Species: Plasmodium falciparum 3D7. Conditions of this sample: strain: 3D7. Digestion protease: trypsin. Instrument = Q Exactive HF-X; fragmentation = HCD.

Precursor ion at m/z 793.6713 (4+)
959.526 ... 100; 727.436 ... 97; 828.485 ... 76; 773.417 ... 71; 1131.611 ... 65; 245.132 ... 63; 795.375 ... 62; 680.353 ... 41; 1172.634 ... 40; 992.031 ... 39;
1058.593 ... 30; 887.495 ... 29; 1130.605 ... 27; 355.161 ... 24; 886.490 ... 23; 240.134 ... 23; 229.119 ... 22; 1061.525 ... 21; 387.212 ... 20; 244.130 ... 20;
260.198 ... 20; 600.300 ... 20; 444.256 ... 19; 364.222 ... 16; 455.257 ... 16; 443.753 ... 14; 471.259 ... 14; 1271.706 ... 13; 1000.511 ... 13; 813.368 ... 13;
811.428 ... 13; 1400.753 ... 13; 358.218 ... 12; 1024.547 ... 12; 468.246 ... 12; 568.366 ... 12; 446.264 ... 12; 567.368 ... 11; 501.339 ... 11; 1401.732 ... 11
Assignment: IDKNEIGYQKPLDEKEVNVMTPEQILK
Confidence: 99%
Mods: none | Calculated monoisotopic mass: 3170.6533 Da | Error: +0.9 ppm | Matched intensity: 50% | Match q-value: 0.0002 | Source protein: DNA/RNA-binding protein ALBA2 (ALBA2, Q8IDN4) | Residues: 145-171 | Species: Plasmodium falciparum | Measured neutral mass: 3170.656 Da
Peak annotations:
260.198 → y2
501.339 → y4
727.436 → y6
364.222 → y6++
828.485 → y7
959.526 → y8
1058.593 → y9
1172.634 → y10
1271.706 → y11
1400.753 → y12
992.031 → y17++
229.119 → b2
471.259 → b4
600.300 → b5
1061.525 → b9
244.130 → DK internal
355.161 → PEQ internal
468.246 → PEQI internal